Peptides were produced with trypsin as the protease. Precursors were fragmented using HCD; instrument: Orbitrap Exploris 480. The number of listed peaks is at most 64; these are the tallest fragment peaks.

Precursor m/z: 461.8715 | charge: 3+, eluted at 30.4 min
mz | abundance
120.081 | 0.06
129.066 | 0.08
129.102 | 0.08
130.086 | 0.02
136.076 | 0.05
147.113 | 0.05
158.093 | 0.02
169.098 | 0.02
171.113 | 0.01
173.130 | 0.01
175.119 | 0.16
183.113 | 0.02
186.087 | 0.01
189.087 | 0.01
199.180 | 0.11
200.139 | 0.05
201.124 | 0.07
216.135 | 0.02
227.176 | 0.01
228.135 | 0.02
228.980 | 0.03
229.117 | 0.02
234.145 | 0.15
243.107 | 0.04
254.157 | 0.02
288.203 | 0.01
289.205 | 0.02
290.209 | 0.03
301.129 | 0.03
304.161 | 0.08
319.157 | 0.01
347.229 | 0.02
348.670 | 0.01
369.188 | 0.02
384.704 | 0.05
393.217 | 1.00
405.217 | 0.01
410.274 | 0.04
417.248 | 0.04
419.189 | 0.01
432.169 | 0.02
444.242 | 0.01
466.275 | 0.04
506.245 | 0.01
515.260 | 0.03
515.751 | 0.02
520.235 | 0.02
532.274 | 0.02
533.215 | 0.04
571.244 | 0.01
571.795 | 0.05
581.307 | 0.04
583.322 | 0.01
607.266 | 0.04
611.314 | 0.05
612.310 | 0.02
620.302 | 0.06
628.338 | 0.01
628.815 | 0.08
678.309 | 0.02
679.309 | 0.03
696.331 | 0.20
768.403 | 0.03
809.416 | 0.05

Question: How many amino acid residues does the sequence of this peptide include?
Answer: Peptide length = 11 residues.

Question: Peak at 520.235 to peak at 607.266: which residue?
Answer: The step is 87.031; serine (S) has residue mass 87.032 and matches it.

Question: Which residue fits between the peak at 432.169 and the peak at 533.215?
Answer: Observed difference: 101.046. Matching residue: threonine (T). Residue mass: 101.048.

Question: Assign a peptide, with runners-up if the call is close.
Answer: YHMTPFSTDER (99%)

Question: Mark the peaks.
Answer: {"immonium F": 120.081, "immonium Y": 136.076, "y1-NH3": 158.093, "y1": 175.119, "b2": 301.129, "y2": 304.161, "y3": 419.189, "b3": 432.169, "y4": 520.235, "b4": 533.215, "y5": 607.266}